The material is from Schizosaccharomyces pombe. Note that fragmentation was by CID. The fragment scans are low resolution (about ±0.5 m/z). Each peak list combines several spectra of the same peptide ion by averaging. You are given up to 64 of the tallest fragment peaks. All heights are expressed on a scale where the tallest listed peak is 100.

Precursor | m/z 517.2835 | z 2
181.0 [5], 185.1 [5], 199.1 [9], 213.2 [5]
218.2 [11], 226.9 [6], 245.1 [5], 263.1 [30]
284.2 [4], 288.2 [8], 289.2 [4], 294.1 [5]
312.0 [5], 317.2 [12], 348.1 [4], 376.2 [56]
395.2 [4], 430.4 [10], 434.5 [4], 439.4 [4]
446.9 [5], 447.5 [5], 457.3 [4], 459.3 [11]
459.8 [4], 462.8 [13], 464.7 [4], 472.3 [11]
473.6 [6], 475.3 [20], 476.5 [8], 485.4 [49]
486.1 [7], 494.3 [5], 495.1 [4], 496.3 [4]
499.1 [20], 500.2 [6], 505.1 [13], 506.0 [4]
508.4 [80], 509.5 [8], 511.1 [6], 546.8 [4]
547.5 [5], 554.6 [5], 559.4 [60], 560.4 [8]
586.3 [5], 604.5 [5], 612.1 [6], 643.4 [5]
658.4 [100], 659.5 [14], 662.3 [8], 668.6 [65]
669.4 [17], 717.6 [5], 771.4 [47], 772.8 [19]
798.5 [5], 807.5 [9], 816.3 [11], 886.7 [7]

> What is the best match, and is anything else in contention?
- M[+15.9949]DLVEIVAK (firm)

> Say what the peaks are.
{"218.2": "y2", "245.1": "b2-H2O", "263.1": "b2", "317.2": "y3", "348.1": "a3", "376.2": "b3", "430.4": "y4", "457.3": "b4-H2O", "475.3": "b4", "508.4": "p-H2O^2", "559.4": "y5", "560.4": "y5 isotope", "586.3": "b5-H2O", "658.4": "y6", "659.5": "y6 isotope", "771.4": "y7", "798.5": "b7-H2O", "886.7": "y8"}

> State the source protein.
Lipoyl synthase, mitochondrial (lip5, O13642), residues 214 to 222.

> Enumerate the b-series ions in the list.
b2, b3 and b4.

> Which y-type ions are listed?
y2, y3, y4, y5, y6, y7 and y8.

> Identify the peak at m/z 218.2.
Ion: y2. m/z: 218.2. Corresponds to the last 2 residues (AK), charge 1+.